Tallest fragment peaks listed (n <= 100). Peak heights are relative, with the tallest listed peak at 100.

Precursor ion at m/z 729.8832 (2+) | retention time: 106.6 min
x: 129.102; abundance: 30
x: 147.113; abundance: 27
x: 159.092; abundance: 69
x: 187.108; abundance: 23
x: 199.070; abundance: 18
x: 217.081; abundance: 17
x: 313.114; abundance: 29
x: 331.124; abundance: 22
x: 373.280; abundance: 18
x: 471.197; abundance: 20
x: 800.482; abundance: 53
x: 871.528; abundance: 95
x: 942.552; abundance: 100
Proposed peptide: ESNWAAAQDILLK
Estimated confidence: secure, 99%
PTMs: none | Theoretical neutral mass: 1457.7514 Da | Error: +0.3 ppm | Cleavages seen: 7 of 12 | Source protein: Fructose-bisphosphate aldolase (CHLRE_01g006950v5, A8JCY4) | Organism: Chlamydomonas reinhardtii | Order not shown by the fragments: E1-S2, A7-I10
Assigned peaks: 942.552: y9, 871.528: y8, 159.092: immonium W, 800.482: y7, 129.102: y1-H2O, 313.114: b3-H2O, 147.113: y1, 331.124: b3, 373.280: y3, 199.070: b2-H2O, 217.081: b2

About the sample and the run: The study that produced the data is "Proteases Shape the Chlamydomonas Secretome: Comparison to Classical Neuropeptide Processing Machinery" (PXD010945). Origin (species): Chlamydomonas reinhardtii. The sample: material: soluble secretome of mating gametes; extract: SDS-PAGE gel slice, tryptic digest. For digestion, trypsin was used. The measurements were made on Orbitrap Fusion.